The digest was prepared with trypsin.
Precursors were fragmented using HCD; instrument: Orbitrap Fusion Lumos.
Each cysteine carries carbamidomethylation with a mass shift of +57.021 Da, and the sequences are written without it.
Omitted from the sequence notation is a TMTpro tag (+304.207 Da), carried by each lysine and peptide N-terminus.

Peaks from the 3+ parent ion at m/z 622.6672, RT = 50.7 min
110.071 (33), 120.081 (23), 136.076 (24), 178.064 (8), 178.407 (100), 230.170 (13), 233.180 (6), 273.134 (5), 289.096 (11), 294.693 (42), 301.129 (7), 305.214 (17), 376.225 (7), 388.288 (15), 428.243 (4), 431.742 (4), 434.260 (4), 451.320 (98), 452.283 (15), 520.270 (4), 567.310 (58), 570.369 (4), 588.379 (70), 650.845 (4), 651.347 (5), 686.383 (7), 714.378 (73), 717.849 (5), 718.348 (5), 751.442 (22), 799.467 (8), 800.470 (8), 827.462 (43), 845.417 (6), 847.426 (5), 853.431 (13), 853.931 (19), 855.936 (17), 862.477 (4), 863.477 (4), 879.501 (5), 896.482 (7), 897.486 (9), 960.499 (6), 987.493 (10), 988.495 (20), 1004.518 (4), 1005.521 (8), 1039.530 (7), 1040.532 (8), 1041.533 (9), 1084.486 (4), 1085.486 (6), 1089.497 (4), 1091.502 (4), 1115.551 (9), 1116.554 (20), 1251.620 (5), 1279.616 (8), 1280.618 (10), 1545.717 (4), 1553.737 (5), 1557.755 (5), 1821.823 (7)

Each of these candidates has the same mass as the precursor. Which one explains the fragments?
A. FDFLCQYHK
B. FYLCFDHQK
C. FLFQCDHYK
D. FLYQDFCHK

A - FDFLCQYHK. Totals of matched b and y ions: 14 for A, 2 for B, 5 for C and 4 for D.

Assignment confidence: high
Peak labels: 110.071 Imm-H, 120.081 Imm-F, 136.076 Imm-Y, 273.134 int(YH-CO), 289.096 int(CQ), 294.693 y2++, 301.129 int(YH), 305.214 cleaved tag, 376.225 y3++, 431.742 y4-NH3++, 451.320 y1+, 452.283 b1+, 520.270 y5++, 567.310 b2+, 570.369 y2-H2O+, 588.379 y2+, 686.383 a3+, 714.378 b3+, 751.442 y3+, 799.467 a4+, 800.470 a4+ M+1, 827.462 b4+, 862.477 y4-NH3+, 863.477 y4-NH3+ M+1, 879.501 y4+, 987.493 b5+, 1039.530 y5+, 1040.532 y5+ M+1, 1041.533 y5+ M+2, 1115.551 b6+